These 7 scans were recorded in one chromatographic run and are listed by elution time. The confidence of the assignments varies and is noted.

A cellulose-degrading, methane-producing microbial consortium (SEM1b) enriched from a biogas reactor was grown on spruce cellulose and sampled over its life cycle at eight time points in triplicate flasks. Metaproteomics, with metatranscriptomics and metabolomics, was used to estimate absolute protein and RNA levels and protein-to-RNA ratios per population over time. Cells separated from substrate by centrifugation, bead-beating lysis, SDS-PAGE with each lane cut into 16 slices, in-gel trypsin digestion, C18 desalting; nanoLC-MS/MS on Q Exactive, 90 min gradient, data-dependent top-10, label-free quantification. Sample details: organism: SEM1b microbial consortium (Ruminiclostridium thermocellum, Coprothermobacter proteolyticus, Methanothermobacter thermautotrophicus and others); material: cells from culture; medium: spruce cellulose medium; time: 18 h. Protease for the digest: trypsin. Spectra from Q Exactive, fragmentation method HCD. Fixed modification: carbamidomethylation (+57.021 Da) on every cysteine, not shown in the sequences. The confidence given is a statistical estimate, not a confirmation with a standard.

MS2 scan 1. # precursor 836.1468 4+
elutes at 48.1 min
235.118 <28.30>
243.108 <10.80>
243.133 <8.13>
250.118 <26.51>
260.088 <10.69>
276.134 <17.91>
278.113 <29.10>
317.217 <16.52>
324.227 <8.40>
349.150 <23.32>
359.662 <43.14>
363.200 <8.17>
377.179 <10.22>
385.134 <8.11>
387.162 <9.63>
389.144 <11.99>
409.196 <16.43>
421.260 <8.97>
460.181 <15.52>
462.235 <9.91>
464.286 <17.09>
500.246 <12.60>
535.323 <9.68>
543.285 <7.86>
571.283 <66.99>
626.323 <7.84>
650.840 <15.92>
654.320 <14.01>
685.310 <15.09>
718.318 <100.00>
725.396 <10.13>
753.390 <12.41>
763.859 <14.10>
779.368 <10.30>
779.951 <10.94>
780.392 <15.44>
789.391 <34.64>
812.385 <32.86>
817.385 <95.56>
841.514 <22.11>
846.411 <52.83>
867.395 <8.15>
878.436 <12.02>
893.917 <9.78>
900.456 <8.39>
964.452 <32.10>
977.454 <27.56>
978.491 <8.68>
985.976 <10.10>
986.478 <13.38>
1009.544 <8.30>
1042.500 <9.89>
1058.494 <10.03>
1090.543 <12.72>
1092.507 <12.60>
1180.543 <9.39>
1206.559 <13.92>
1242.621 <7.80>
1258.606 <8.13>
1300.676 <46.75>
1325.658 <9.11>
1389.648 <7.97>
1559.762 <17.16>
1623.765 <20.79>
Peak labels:
mz,ion
235.118,internal PH
243.108,internal QN
250.118,internal NY-CO
276.134,internal FQ
278.113,internal NY
317.217,y3
349.150,internal NYA
359.662,b6^2+
387.162,b3
409.196,b7^2+
462.235,internal NYAL
464.286,y4
500.246,b4
535.323,y5
543.285,a5
571.283,b5
654.320,b6-CH4SO
685.310,b11^2+
718.318,b6
753.390,b7-CH4SO
763.859,y13^2+
789.391,a7
812.385,y14^2+
817.385,b7
893.917,y15^2+
900.456,b8-CH4SO
964.452,b8
977.454,y17-NH3^2+
985.976,y17^2+
986.478,y17^2+ iso1
1058.494,y9
1092.507,b9
1206.559,b10
1258.606,y11
1389.648,y12
1623.765,y14
Assignment: DRDIAM(+15.99)VFQNYALYPHMTVYDNMAFGLK with an M+2 precursor (99%)
Molecular formula: C151H223N37O43S3; Calculated mass: 3338.5563 Da; Source protein: Carbohydrate ABC transporter ATP-binding protein, CUT1 family (SAMN05660923_02794, A0A1H3E164)

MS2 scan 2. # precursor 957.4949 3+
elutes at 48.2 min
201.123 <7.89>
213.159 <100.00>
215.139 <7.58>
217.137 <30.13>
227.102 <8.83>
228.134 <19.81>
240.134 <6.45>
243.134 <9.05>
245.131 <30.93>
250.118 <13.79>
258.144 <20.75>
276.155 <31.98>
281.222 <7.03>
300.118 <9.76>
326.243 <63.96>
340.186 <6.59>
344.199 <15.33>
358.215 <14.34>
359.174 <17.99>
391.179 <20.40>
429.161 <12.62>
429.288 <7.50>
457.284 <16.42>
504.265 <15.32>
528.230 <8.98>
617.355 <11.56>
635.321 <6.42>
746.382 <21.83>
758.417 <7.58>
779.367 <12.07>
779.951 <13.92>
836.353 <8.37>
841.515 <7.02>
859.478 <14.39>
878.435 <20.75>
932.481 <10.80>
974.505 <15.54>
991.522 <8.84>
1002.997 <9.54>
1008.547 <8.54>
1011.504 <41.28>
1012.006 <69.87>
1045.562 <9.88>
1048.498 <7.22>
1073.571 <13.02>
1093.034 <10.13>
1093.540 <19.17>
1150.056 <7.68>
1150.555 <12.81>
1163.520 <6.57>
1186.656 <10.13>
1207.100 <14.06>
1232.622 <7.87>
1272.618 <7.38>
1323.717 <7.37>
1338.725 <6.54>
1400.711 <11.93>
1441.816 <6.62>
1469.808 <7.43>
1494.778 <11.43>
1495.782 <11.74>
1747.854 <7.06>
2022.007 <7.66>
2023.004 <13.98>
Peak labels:
mz,ion
213.159,b2
217.137,internal LM-CO
245.131,internal LM
258.144,y2-H2O
276.155,y2
300.118,internal PSD
326.243,b3
344.199,internal VLM
358.215,internal LML
391.179,y3
429.161,internal PSDE
429.288,a4
457.284,b4
504.265,y4
528.230,internal PSDEV
617.355,y5
1002.997,y18-NH3^2+
1011.504,y18^2+
1012.006,y18^2+ iso1
1073.571,y9
1093.034,y19^2+
1093.540,y19^2+ iso1
1150.555,y20^2+
1186.656,y10
1207.100,y21^2+
1272.618,y22^2+
1323.717,y11
1494.778,y13
1495.782,y13 iso1
2022.007,y18
2023.004,y18 iso1
Assignment: IVLMLN(+0.98)YPSDEVGNHLIDIDLLDEK with an M+1 precursor (70%); else IVLMLNYPSDEVGNHLIDIDLLDEK with an M+2 precursor (20%)
Source protein: Coenzyme F420:L-glutamate ligase-like domain-containing protein (Cst_c10080, L7VNG7)

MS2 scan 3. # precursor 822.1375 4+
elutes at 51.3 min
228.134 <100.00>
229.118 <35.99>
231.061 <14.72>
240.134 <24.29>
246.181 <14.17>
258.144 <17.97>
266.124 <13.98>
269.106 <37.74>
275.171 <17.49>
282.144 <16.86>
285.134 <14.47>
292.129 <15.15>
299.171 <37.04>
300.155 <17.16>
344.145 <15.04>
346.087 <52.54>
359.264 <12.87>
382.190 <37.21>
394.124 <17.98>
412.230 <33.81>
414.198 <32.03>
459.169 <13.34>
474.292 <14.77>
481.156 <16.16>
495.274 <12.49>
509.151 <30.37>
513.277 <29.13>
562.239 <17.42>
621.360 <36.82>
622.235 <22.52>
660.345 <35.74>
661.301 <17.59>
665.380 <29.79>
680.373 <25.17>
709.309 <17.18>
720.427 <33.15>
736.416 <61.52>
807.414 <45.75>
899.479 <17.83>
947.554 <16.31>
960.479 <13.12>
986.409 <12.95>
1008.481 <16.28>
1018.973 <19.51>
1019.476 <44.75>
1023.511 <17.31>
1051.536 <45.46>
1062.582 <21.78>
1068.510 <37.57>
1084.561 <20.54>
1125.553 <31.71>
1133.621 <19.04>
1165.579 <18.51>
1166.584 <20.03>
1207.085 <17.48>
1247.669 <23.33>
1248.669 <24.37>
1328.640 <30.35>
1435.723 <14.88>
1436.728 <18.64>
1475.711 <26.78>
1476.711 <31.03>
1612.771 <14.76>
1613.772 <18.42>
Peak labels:
mz,ion
228.134,b2
258.144,y2-NH3
275.171,y2
282.144,b3-NH3
299.171,b3
300.155,internal LAD
344.145,internal DID
346.087,internal DDD
394.124,internal DDY
412.230,y3
414.198,b4
459.169,internal DIDD
509.151,internal DDDY
513.277,y4
562.239,internal YNFH
660.345,y5
807.414,y6
1018.973,y15^2+
1019.476,y15^2+ iso1
1051.536,y8
1068.510,y16^2+
1165.579,y9
1166.584,y9 iso1
1328.640,y10
1475.711,y11
1476.711,y11 iso1
1612.771,y12
1613.772,y12 iso1
Assignment: NLADIDDDYIVYNFHFYNPFFFTHQK with an M+2 precursor (99%)
Molecular formula: C158H207N35O43; Calculated mass: 3282.5087 Da; Source protein: Endoglucanase C (celC, A3DJ77)

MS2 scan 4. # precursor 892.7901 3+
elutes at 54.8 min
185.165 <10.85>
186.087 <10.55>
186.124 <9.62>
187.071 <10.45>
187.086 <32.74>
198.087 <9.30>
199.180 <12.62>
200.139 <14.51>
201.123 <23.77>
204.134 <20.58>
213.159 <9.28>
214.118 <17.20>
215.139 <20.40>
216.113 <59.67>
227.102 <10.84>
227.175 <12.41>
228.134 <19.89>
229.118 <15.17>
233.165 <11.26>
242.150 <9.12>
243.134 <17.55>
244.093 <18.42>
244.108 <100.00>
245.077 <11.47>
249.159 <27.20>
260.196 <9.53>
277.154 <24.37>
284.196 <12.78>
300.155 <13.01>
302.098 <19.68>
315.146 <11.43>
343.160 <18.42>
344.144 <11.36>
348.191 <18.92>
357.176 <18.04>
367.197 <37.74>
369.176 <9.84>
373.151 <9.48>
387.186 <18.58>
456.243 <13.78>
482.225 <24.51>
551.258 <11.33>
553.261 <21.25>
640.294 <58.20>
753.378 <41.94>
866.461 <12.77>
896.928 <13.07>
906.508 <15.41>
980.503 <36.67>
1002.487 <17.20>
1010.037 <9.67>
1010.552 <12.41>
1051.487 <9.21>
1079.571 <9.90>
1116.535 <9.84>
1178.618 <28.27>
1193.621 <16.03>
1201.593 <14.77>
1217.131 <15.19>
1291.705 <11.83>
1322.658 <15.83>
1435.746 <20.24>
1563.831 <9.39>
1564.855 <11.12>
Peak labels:
mz,ion
185.165,internal IV-CO
186.124,y2-H2O
187.071,internal AN(+0.98)
199.180,internal II-CO
200.139,internal NI-CO
201.123,internal IS
204.134,y2
213.159,internal IV
214.118,internal VN
215.139,internal EL-CO
216.113,a2
227.175,internal II
228.134,internal NI
229.118,internal DI
243.134,internal EL
244.093,internal NE
244.108,b2
302.098,internal AN(+0.98)D
315.146,b3
343.160,internal VNE
344.144,internal N(+0.98)DI
357.176,internal NEL
367.197,y3
373.151,internal WAN(+0.98)
387.186,internal ISAD
456.243,internal IVNE
482.225,y4
553.261,y5
640.294,y6
753.378,y7
866.461,y8
980.503,y9
1010.037,y18^2+
1079.571,y10
1193.621,y11
1217.131,y22^2+
1322.658,y12
1435.746,y13
1563.831,y14
Assignment: GWAN(+0.98)DIVNELKLENVNIISADYGK (90%)
Molecular formula: C119H186N30O40; Calculated mass: 2675.3443 Da; Source protein: phosphoserine transaminase (Cthe_0295, A3DC54)

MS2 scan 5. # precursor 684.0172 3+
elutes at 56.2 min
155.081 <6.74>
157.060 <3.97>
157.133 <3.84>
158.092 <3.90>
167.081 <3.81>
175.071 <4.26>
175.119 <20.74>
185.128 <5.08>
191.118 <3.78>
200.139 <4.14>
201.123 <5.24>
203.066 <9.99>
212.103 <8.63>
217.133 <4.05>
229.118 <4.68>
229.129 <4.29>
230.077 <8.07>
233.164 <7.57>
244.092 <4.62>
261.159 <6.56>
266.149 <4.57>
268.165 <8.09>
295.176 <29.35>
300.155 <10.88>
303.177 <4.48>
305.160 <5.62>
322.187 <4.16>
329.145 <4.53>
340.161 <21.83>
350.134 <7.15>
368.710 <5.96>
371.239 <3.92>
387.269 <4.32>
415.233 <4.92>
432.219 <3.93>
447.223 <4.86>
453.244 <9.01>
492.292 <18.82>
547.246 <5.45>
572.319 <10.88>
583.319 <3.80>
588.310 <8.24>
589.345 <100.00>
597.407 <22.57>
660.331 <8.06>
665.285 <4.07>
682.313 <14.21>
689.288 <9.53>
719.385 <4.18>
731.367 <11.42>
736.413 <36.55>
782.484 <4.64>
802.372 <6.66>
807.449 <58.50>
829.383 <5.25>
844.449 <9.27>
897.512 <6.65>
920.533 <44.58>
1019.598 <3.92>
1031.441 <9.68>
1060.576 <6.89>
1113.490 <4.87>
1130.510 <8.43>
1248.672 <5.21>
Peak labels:
mz,ion
155.081,internal PG
157.133,internal LA-CO
158.092,y1-NH3
175.071,a2
175.119,y1
185.128,internal LA
201.123,internal IN(+0.98)-CO
203.066,b2
212.103,internal PN
229.118,internal IN(+0.98)
230.077,internal N(+0.98)N
233.164,internal IF-CO
261.159,internal IF
268.165,internal PGI
295.176,y5^2+
305.160,y2-NH3
322.187,y2
329.145,internal N(+0.98)NV
340.161,internal PNQ
350.134,b3
368.710,y6^2+
415.233,internal FPGI
453.244,internal PNQI
492.292,y4
572.319,y5-NH3
589.345,y5
682.313,internal PNQIN(+0.98)N
689.288,b6
719.385,y6-NH3
736.413,y6
802.372,b7
807.449,y7
920.533,y8
1019.598,y9
1031.441,b9
1113.490,b10-NH3
1130.510,b10
1248.672,y11
Assignment: SDFPNQIN(+0.98)NVLAFPGIFR (70%); else SDFPNQINN(+0.98)VLAFPGIFR (30%)

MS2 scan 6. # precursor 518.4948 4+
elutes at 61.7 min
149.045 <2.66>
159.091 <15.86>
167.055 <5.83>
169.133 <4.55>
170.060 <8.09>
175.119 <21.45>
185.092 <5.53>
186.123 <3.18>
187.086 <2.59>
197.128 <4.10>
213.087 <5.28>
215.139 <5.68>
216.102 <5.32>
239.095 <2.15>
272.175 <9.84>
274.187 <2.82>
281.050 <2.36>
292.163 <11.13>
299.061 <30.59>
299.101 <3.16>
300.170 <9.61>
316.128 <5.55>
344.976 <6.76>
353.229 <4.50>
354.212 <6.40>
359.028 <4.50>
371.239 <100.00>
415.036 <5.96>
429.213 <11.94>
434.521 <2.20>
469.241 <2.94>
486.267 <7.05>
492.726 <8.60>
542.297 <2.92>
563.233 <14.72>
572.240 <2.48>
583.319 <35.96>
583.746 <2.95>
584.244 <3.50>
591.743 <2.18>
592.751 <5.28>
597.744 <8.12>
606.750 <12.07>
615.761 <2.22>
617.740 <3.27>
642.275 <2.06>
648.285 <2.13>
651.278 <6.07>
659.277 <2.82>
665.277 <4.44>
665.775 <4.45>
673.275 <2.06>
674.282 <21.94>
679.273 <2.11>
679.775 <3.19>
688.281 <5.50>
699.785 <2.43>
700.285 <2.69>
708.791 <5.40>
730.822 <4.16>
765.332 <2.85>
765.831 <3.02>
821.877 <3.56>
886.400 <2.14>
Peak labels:
mz,ion
159.091,imm W
169.133,internal PV-CO
175.119,y1
185.092,internal PD-CO
186.123,y3^2+
197.128,internal PV
213.087,internal PD
272.175,a2
274.187,y2
292.163,y5^2+
300.170,b2
316.128,internal WE
353.229,y3-H2O
354.212,y3-NH3
371.239,y3
429.213,b3
469.241,y4-NH3
486.267,y4
542.297,b4
583.319,y5
615.761,y10^2+
642.275,y11-H2O^2+
651.278,y11^2+
699.785,y12-H2O^2+
700.285,y12-NH3^2+
708.791,y12^2+
765.332,y13^2+
765.831,y13^2+ iso1
821.877,y14^2+
886.400,y15^2+
Assignment: IWELIDAMDSYIPDPVR and a potassium ion in place of a proton (+37.956 Da), position not fixed by the fragments (90%)
Source protein: Elongation factor Tu (tuf, B5Y989)

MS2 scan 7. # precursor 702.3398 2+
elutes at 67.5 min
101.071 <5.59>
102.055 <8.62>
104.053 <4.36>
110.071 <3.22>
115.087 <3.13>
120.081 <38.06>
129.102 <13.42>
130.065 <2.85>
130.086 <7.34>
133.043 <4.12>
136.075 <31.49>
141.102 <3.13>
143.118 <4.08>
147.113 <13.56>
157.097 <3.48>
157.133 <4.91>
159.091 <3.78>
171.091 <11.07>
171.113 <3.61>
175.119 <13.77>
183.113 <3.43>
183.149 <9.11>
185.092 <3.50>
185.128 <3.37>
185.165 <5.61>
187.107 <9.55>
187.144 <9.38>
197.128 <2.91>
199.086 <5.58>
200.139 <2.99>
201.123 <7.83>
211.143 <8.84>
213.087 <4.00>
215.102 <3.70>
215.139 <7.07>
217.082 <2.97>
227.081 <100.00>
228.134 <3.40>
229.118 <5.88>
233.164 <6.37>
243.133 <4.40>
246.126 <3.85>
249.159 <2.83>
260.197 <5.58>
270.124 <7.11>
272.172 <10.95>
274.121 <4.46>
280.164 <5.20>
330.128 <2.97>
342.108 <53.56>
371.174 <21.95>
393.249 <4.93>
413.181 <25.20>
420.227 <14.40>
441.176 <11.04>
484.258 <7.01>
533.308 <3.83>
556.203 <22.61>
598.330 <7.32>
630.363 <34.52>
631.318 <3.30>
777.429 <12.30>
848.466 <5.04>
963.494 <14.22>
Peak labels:
mz,ion
120.081,imm F
129.102,y1-H2O
130.086,y1-NH3
133.043,imm C(cam)
147.113,y1
260.197,y2
342.108,b3
371.174,internal PLC
413.181,a4
420.227,y3
441.176,b4
484.258,internal PLCI
533.308,y4
556.203,b5
630.363,y5
777.429,y6
848.466,y7
963.494,y8
Assignment: FGDVDAFPLCIK with a sodium ion in place of a proton (+21.982 Da); the site is not settled (90%)
Source protein: Malic protein NAD-binding protein (Cthe_0344, A3DCA3)